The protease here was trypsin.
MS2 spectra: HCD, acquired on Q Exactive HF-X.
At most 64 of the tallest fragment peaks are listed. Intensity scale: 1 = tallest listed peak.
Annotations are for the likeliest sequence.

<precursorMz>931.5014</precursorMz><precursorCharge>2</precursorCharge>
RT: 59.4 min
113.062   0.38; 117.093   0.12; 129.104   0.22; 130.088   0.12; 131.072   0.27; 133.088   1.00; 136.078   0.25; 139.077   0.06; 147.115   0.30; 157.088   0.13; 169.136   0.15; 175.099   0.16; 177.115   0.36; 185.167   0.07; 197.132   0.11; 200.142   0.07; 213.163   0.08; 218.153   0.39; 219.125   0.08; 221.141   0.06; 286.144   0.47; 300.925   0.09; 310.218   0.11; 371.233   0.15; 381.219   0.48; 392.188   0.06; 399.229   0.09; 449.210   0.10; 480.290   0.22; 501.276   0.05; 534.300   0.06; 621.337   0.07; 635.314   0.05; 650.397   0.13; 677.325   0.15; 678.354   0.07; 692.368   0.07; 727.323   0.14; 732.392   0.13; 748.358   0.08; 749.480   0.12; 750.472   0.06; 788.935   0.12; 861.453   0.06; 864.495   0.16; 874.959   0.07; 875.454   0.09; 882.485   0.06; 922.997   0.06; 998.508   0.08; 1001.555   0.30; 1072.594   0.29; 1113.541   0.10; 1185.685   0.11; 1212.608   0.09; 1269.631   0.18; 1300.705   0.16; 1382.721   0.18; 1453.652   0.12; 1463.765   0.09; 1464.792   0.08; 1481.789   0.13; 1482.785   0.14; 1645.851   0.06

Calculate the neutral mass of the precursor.
Evaluating 2 × (m/z − 1.00728) gives 1860.988 Da.

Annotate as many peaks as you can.
mz,ion
147.12,y1 +K
218.15,y2 +A
381.22,y3 +Y
480.29,y4 +V
650.40,y6 +GI
864.50,y8 +DV
1001.56,y9 +H
1072.59,y10 +A
1185.69,y11 +L
1300.71,y12 +D
1463.77,y13 +Y
732.39,y13++
788.94,y14++ +L
874.96,y16++ +GD
286.14,b3 +IGD
399.23,b4 +L
677.33,b6 +YD
861.45,b8 +LA
998.51,b9 +H
1113.54,b10 +D
1212.61,b11 +V
1269.63,b12 +G
635.31,b12++
1382.72,b13 +I
1481.79,b14 +V
129.10,y1-H2O
130.09,y1-NH3
200.14,y2-H2O
371.23,a4
923.00,parent-NH3++
185.17,internal IV-CO
213.16,internal IV
392.19,internal DLY
449.21,internal GDLY
136.08,immonium Y
875.45,y16++ isotope
1482.79,b14 isotope

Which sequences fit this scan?
IGDLYDLAHDVGIVYAK
How sure: 0.99
Also possible: -

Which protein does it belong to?
GW domain-containing protein (BTBSAS_20132, A0A2X0S6A5, Brochothrix thermosphacta), residues 463 to 479; the same sequence is also encoded elsewhere (other genes: 1).